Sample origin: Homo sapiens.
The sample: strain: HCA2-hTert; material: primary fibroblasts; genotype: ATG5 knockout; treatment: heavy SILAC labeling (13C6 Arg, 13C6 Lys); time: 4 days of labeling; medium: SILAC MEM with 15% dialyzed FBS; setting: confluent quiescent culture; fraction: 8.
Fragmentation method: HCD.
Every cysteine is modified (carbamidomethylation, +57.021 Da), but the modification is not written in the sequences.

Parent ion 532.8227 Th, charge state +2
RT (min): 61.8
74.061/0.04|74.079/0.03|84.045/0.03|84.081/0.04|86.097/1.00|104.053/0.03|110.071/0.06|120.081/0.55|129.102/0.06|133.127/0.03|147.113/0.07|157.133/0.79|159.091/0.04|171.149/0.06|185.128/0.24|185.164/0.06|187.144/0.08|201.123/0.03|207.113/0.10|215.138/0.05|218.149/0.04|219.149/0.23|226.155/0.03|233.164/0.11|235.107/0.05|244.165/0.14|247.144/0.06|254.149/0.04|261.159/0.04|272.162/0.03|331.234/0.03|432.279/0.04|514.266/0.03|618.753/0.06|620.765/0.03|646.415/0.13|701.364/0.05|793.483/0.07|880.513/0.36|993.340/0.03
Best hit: AISFLTTLAK
Probability: 0.99
Chemical formula: C50H85N11O14 | Precursor error: +2.9 ppm | Organism: Homo sapiens | Neutral mass: 1063.631 Da
Matched peaks:
ion	m/z
imm(T)	74.06
imm(K-NH3)	84.08
imm(L/I)	86.10
imm(F)	120.08
y1-H2O	129.10
y1	147.11
a2	157.13
b2	185.13
int. LT-CO	187.14
y2-NH3	201.12
int. SF-CO	207.11
int. LT	215.14
y2	218.15
int. FL-CO	233.16
int. SF	235.11
a3	244.17
b3-H2O	254.15
int. FL	261.16
b3	272.16
y3	331.23
y4	432.28
y6	646.42
y7	793.48
y8	880.51